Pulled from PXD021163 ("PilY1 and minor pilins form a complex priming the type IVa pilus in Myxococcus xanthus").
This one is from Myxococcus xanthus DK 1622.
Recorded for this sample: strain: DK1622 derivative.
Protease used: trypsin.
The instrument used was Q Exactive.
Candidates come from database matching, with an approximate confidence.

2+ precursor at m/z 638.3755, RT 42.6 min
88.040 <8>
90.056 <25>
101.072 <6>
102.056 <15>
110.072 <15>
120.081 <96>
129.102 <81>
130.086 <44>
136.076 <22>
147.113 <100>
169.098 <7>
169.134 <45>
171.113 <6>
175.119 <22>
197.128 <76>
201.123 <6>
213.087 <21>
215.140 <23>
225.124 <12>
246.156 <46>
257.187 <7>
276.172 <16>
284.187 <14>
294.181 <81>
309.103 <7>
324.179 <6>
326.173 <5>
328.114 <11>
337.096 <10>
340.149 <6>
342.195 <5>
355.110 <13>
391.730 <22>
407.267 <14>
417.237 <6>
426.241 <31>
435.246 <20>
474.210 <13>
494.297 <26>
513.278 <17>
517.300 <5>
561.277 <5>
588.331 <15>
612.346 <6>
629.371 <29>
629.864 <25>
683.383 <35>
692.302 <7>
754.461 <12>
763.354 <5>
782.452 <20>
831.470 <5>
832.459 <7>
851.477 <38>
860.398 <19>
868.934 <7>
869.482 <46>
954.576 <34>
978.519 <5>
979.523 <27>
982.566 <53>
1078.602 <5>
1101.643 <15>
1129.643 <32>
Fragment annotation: 147.113 y1 +K, 294.181 y2 +F, 407.267 y3 +L, 494.297 y4 +S, 513.278 b4, 612.346 b5 +V, 683.383 b6 +A, 342.195 b6^2+, 782.452 b7 +V, 391.730 b7^2+, 869.482 b8 +S, 435.246 b8^2+, 982.566 b9 +L, 1129.643 b10 +F, 129.102 y1-H2O, 130.086 y1-NH3, 276.172 y2-H2O, 851.477 b8-H2O, 426.241 b8-H2O^2+, 101.072 a1, 754.461 a7, 954.576 a9, 1101.643 a10, 629.371 p-H2O^2+, 629.864 p-NH3^2+, 171.113 VA internal, 201.123 SL internal, 88.040 imm. D, 120.081 imm. F
Sequence: QRLDVAVSLFK
Assignment confidence: very strong, 98%
Modifications: none
Calculated monoisotopic mass: 1274.7347 Da
Intensity explained: 63%
Backbone bonds with an ion: 7 of 10
Source protein: Tetratricopeptide repeat protein (MXAN_2541, Q1D9B3)
Position in protein: 144-154
Species: Myxococcus xanthus
Precursor neutral mass: 1274.736 Da
Order taken from the database: Q1-D4